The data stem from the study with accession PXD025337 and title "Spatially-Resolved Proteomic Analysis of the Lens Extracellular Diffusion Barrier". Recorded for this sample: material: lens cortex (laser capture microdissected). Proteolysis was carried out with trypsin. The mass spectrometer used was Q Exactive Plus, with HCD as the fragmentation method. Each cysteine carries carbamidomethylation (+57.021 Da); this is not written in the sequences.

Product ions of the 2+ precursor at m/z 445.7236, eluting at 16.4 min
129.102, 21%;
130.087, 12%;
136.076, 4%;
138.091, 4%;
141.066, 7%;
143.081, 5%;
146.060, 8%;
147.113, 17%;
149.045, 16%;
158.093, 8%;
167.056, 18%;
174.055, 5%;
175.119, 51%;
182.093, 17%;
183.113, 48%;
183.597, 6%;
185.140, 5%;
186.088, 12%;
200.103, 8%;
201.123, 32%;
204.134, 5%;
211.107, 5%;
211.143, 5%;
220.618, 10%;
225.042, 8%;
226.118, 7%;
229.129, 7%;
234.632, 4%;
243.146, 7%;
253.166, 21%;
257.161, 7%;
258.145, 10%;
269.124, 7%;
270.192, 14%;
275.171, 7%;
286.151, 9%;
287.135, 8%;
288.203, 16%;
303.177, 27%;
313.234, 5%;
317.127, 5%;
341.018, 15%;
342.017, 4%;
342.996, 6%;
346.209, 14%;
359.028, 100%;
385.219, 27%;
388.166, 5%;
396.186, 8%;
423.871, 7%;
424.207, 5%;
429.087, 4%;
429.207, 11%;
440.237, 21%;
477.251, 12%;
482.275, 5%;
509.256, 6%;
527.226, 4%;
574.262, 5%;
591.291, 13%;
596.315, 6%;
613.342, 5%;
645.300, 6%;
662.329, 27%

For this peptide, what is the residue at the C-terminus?
Lysine, symbol K.

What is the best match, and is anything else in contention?
1) EVANMAQK: 99%

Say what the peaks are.
y1 +K	147.11
y2 +Q	275.17
y3 +A	346.21
y4 +M	477.25
y5 +N	591.29
y6 +A	662.33
y1-H2O	129.10
y1-NH3	130.09
y2-H2O	257.16
y2-NH3	258.15
y5-NH3	574.26
y6-NH3	645.30
b2-H2O	211.11
b4-H2O	396.19
b5-H2O	527.23
a2	201.12
int. ANM	317.13
int. ANMA	388.17

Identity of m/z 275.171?
The ion observed at m/z 275.171 is y2. It represents the last 2 residues (QK), charge 1+.